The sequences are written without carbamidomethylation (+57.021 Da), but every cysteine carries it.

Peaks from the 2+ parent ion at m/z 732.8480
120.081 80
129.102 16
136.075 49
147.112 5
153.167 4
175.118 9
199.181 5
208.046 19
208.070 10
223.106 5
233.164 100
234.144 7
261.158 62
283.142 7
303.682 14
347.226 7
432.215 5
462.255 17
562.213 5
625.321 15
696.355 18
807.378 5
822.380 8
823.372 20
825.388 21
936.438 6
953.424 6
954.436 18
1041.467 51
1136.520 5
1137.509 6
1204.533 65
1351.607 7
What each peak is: a2 at 233.164; immonium F at 120.081; y10 at 1204.533; b2 at 261.158; y9 at 1041.467; immonium Y at 136.075; y7 at 825.388; y6 at 696.355; y8 at 954.436; y4 at 462.255; y1-18 at 129.102; y5 at 625.321; y11 at 1351.607; y3 at 347.226; y2 at 234.144; y8-18 at 936.438; y7-18 at 807.378; y1 at 147.112
Potential peptides:
  LFYSEEAYDLSK: 0.99
Error: -0.4 ppm | Bond coverage: 11 of 11 | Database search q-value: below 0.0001 | Order not fixed by the main ion series: none

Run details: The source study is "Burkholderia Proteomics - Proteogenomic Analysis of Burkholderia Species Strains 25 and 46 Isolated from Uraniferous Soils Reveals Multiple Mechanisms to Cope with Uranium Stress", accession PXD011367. The sample comes from Burkholderia sp. H5.7(2011). Recorded for this sample: strain: SRS-46; genome: SAMN08567954; material: cells; treatment: untreated (no uranium); dose: 0 µM uranium; time: 1 day; medium: 4 M medium with 0.04% yeast extract. Digested with trypsin. Instrument | Q Exactive.